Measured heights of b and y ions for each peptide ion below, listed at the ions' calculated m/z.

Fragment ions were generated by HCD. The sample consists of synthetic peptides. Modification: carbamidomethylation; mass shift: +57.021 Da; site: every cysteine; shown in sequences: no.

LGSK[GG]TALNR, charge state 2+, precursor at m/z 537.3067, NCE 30
171.113 -- 14.0 b2+
175.119 -- 37.0 y1+
258.145 -- 4.0 b3+
289.162 -- 19.0 y2+
402.246 -- 18.0 y3+
408.738 -- 23.0 y6++
452.254 -- 64.0 y7++
473.283 -- 37.0 y4+
480.765 -- 75.0 y8++
500.283 -- 12.0 b4+
574.331 -- 100.0 y5+
601.330 -- 7.0 b5+
672.367 -- 6.0 b6+
785.452 -- 5.0 b7+
816.469 -- 16.0 y6+
899.495 -- 4.0 b8+
903.501 -- 18.0 y7+
960.522 -- 29.0 y8+

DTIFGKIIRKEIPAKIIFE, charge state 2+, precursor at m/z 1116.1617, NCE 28
817.482 -- 21.1 y7+
856.017 -- 36.8 b15++
912.559 -- 73.7 b16++
969.101 -- 100.0 b17++
1042.635 -- 68.4 b18++
1058.648 -- 10.5 y18++
1414.842 -- 15.8 b12+

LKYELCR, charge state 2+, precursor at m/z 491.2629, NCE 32
175.119 -- 3.0 y1+
242.186 -- 8.0 b2+
335.150 -- 2.0 y2+
405.250 -- 3.0 b3+
434.721 -- 19.0 y6++
448.234 -- 9.0 y3+
577.276 -- 17.0 y4+
740.340 -- 100.0 y5+
868.435 -- 6.0 y6+

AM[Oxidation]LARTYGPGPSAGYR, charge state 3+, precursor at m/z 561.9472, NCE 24
219.080 -- 20.0 b2+
325.666 -- 29.1 y6++
332.164 -- 5.5 b3+
395.204 -- 7.3 y3+
402.704 -- 41.8 y8++
403.201 -- 18.2 b4+
431.214 -- 20.0 y9++
440.721 -- 7.3 b8++
466.241 -- 5.5 y4+
489.247 -- 3.6 b9++
517.758 -- 14.6 b10++
553.273 -- 14.6 y5+
641.320 -- 5.5 y12++
650.326 -- 34.5 y6+
676.839 -- 32.7 y13++
707.347 -- 18.2 y7+
733.381 -- 100.0 y14++
804.400 -- 9.1 y8+
823.413 -- 14.6 b7+
861.421 -- 9.1 y9+
880.435 -- 30.9 b8+
1034.509 -- 12.7 b10+

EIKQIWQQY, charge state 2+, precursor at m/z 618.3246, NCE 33
182.081 -- 100.0 y1+
243.134 -- 19.0 b2+
310.140 -- 56.0 y2+
371.229 -- 11.9 b3+
438.198 -- 10.7 y3+
499.287 -- 47.6 b4+
612.372 -- 42.8 b5+
624.278 -- 6.0 y4+
798.451 -- 25.0 b6+
926.509 -- 11.9 b7+
993.515 -- 22.6 y7+

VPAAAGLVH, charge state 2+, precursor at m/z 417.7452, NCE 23
156.077 -- 10.0 y1+
197.128 -- 7.0 b2+
255.145 -- 1.0 y2+
268.166 -- 3.0 b3+
339.203 -- 2.0 b4+
368.211 -- 100.0 y8++
410.240 -- 2.0 b5+
425.251 -- 4.0 y4+
496.288 -- 6.0 y5+
567.325 -- 8.0 y6+
580.345 -- 4.0 b7+
638.362 -- 20.0 y7+
679.414 -- 3.0 b8+
735.415 -- 8.0 y8+

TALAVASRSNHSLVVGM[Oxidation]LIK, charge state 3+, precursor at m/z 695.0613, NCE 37
147.113 -- 45.0 y1+
173.092 -- 100.0 b2+
260.197 -- 24.0 y2+
286.176 -- 68.0 b3+
357.213 -- 27.0 b4+
373.281 -- 15.0 y3+
554.797 -- 11.0 b11++
577.338 -- 18.0 y5+
598.313 -- 23.0 b12++
654.855 -- 12.0 b13++
676.406 -- 12.0 y6+
704.389 -- 12.0 b14++
775.475 -- 11.0 y7+
778.932 -- 7.0 y14++
782.434 -- 31.0 b16++
814.451 -- 15.0 y15++
863.985 -- 12.0 y16++
899.504 -- 23.0 y17++
956.046 -- 8.0 y18++
971.527 -- 28.0 b10+
975.591 -- 7.0 y9+
1108.586 -- 6.0 b11+

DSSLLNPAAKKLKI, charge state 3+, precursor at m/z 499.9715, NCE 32
132.102 -- 3.0 y1+
203.066 -- 45.0 b2+
260.197 -- 18.0 y2+
290.098 -- 8.0 b3+
350.758 -- 2.0 y6++
373.281 -- 5.0 y3+
386.276 -- 3.0 y7++
403.182 -- 3.0 b4+
434.803 -- 98.0 y8++
491.824 -- 74.0 y9++
501.376 -- 8.0 y4+
516.266 -- 1.0 b5+
548.366 -- 100.0 y10++
604.908 -- 42.0 y11++
629.471 -- 5.0 y5+
648.424 -- 62.0 y12++
691.940 -- 3.0 y13++
700.508 -- 10.0 y6+
771.545 -- 5.0 y7+
868.598 -- 47.0 y8+
982.641 -- 10.0 y9+
1095.725 -- 3.0 y10+

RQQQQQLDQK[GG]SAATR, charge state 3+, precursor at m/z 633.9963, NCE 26
175.119 -- 7.0 y1+
276.167 -- 17.0 y2+
285.167 -- 7.0 b2+
335.175 -- 22.0 b5++
347.204 -- 21.0 y3+
374.209 -- 12.0 y6++
399.204 -- 40.0 b6++
413.226 -- 13.0 b3+
418.241 -- 24.0 y4+
438.238 -- 39.0 y7++
455.746 -- 20.0 b7++
495.752 -- 41.0 y8++
505.273 -- 100.0 y5+
513.260 -- 15.0 b8++
541.284 -- 27.0 b4+
552.294 -- 15.0 y9++
616.323 -- 12.0 y10++
669.343 -- 35.0 b5+
698.358 -- 31.0 b10++
747.411 -- 47.0 y6+
797.401 -- 56.0 b6+
863.435 -- 11.0 b14++
875.469 -- 28.0 y7+
910.485 -- 36.0 b7+
990.496 -- 64.0 y8+
1025.512 -- 52.0 b8+
1103.580 -- 22.0 y9+
1153.571 -- 18.0 b9+
1231.639 -- 8.0 y10+

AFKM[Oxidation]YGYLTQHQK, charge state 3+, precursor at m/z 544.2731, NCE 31
147.113 -- 30.0 y1+
219.113 -- 16.0 b2+
270.648 -- 3.0 y4++
275.171 -- 17.0 y2+
321.172 -- 19.0 y5++
347.208 -- 5.0 b3+
357.668 -- 8.0 b6++
377.714 -- 21.0 y6++
412.230 -- 38.0 y3+
439.199 -- 7.0 b7++
459.246 -- 6.0 y7++
487.756 -- 7.0 y8++
540.289 -- 23.0 y4+
546.265 -- 5.0 b9++
569.288 -- 10.0 y9++
610.294 -- 2.0 b10++
641.337 -- 100.0 y5+
642.806 -- 21.0 y10++
657.307 -- 6.0 b5+
678.824 -- 3.0 b11++
706.853 -- 43.0 y11++
714.328 -- 18.0 b6+
742.853 -- 3.0 b12++
754.421 -- 45.0 y6+
780.387 -- 9.0 y12++
877.391 -- 27.0 b7+
917.484 -- 16.0 y7+
974.505 -- 11.0 y8+
990.475 -- 6.0 b8+
1137.569 -- 5.0 y9+

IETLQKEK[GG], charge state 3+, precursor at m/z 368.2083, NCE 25
243.134 -- 100.0 b2+
261.156 -- 21.0 y1+
344.182 -- 23.0 b3+
380.222 -- 22.0 y5++
390.198 -- 10.0 y2+
430.745 -- 11.0 y6++
457.266 -- 6.0 b4+
518.293 -- 52.0 y3+
646.352 -- 66.0 y4+
759.436 -- 28.0 y5+

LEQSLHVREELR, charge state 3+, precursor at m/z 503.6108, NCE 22
243.134 -- 22.0 b2+
288.203 -- 4.0 y2+
351.698 -- 2.0 y5++
371.193 -- 3.0 b3+
401.233 -- 2.0 y6++
469.762 -- 5.0 y7++
526.304 -- 5.0 y8++
569.820 -- 24.0 y9++
611.315 -- 4.0 b10++
633.849 -- 100.0 y10++
698.371 -- 29.0 y11++

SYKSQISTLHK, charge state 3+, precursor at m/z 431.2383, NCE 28
147.113 -- 9.0 y1+
249.655 -- 4.0 y4++
251.103 -- 9.0 b2+
284.172 -- 25.0 y2+
293.171 -- 16.0 y5++
297.648 -- 11.0 b5++
349.713 -- 3.0 y6++
354.190 -- 2.0 b6++
379.198 -- 4.0 b3+
397.256 -- 12.0 y3+
397.706 -- 5.0 b7++
457.259 -- 9.0 y8++
466.230 -- 4.0 b4+
498.303 -- 32.0 y4+
521.306 -- 52.0 y9++
573.301 -- 1.0 b10++
585.336 -- 100.0 y5+
594.288 -- 68.0 b5+
602.838 -- 16.0 y10++
698.420 -- 13.0 y6+
707.372 -- 9.0 b6+
826.478 -- 2.0 y7+
913.510 -- 9.0 y8+